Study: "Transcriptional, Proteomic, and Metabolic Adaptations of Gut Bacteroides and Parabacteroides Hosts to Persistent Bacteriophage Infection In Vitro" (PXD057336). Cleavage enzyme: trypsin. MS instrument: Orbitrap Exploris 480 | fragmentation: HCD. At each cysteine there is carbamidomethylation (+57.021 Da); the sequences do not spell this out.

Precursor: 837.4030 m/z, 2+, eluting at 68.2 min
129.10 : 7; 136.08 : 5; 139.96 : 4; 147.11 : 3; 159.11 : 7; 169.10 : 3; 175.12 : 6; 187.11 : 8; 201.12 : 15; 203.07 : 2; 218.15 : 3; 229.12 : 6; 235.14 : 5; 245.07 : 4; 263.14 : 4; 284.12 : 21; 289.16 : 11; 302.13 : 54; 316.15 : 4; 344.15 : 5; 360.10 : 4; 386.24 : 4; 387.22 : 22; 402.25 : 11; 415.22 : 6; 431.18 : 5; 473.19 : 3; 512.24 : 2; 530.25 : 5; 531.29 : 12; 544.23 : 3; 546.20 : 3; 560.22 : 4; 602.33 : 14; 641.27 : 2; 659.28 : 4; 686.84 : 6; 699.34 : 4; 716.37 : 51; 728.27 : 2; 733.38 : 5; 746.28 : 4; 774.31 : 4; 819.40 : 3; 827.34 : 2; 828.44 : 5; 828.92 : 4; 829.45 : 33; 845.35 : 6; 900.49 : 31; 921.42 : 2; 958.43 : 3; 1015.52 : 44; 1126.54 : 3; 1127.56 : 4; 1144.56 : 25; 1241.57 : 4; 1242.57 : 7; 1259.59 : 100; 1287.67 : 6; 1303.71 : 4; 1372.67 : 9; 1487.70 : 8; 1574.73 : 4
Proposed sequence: VSDIDEDAINAEINR
Confidence: confident
Other candidates: none close
Calculated mass: 1672.7904 Da
Precursor error: +0.6 ppm
Backbone bonds with an ion: 14 of 14
Protein: OmpA family protein (DWX27_06550, A0A3E4I2T6)
Protein positions: 233-247
Taxon: Bacteroides intestinalis
Observed mass: 1672.791 Da
Explained peaks:
129.10 : 7 n/a; 136.08 : 5 n/a; 139.96 : 4 n/a; 147.11 : 3 n/a; 159.11 : 7 a2; 169.10 : 3 b2-H2O; 175.12 : 6 y1; 187.11 : 8 b2; 201.12 : 15 int(DI-CO); 203.07 : 2 int(SD); 218.15 : 3 n/a; 229.12 : 6 int(DI); 235.14 : 5 n/a; 245.07 : 4 int(DE); 263.14 : 4 n/a; 284.12 : 21 b3-H2O; 289.16 : 11 y2; 302.13 : 54 b3; 316.15 : 4 int(SDI); 344.15 : 5 int(DID); 360.10 : 4 int(DED); 386.24 : 4 n/a; 387.22 : 22 a4; 402.25 : 11 y3; 415.22 : 6 b4; 431.18 : 5 int(SDID); 473.19 : 3 int(DIDE); 512.24 : 2 b5-H2O; 530.25 : 5 b5; 531.29 : 12 y4; 544.23 : 3 n/a; 546.20 : 3 n/a; 560.22 : 4 n/a; 602.33 : 14 y5; 641.27 : 2 b6-H2O; 659.28 : 4 n/a; 686.84 : 6 y12 2+; 699.34 : 4 y6-NH3; 716.37 : 51 y6; 728.27 : 2 n/a; 733.38 : 5 n/a; 746.28 : 4 n/a; 774.31 : 4 b7; 819.40 : 3 n/a; 827.34 : 2 b8-H2O; 828.44 : 5 n/a; 828.92 : 4 n/a; 829.45 : 33 y7; 845.35 : 6 b8; 900.49 : 31 y8; 921.42 : 2 n/a; 958.43 : 3 b9; 1015.52 : 44 y9; 1126.54 : 3 y10-H2O; 1127.56 : 4 n/a; 1144.56 : 25 y10; 1241.57 : 4 y11-H2O; 1242.57 : 7 y11-NH3; 1259.59 : 100 y11; 1287.67 : 6 n/a; 1303.71 : 4 n/a; 1372.67 : 9 y12; 1487.70 : 8 y13; 1574.73 : 4 y14